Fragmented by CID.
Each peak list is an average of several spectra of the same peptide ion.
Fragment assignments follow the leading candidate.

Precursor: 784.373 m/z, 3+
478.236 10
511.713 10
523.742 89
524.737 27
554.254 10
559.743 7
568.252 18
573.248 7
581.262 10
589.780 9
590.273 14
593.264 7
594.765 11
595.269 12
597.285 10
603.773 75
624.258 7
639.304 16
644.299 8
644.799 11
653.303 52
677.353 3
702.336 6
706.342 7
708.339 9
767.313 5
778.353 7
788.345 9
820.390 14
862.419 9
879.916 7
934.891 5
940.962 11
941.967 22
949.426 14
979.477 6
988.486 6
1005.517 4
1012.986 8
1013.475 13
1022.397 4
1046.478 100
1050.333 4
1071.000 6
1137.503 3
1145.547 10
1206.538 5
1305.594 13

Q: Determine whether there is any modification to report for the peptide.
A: No, nothing to report.

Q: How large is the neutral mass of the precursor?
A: (m/z − 1.00728) × 3 = 2350.097 Da.

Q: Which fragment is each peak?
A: 478.236 -> y4, 593.264 -> y5, 706.342 -> y6, 820.390 -> y7, 949.426 -> y8, 1046.478 -> y9, 523.742 -> y9 2+, 1145.547 -> y10, 940.962 -> y17 2+, 1012.986 -> y19 2+, 1022.397 -> b11, 511.713 -> b11 2+, 568.252 -> b12 2+, 1206.538 -> b13, 603.773 -> b13 2+, 1305.594 -> b14, 653.303 -> b14 2+, 879.916 -> b18 2+, 559.743 -> b12-NH3 2+, 594.765 -> b13-H2O 2+, 595.269 -> b13-NH3 2+, 644.299 -> b14-H2O 2+, 644.799 -> b14-NH3 2+, 778.353 -> precursor-H2O 3+, 1013.475 -> y19 2+ isotope

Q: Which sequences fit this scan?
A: GGPDGSSAHQQLAVPENLDATMR (prob. 99%)

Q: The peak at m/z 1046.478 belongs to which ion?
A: Ion y9 is the peak at m/z 1046.478: the last 9 residues (PENLDATMR), charge 1+.

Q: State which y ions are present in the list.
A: y4, y5, y6, y7, y8, y9, y10, y17 and y19.

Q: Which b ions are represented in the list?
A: b11, b12, b13, b14 and b18.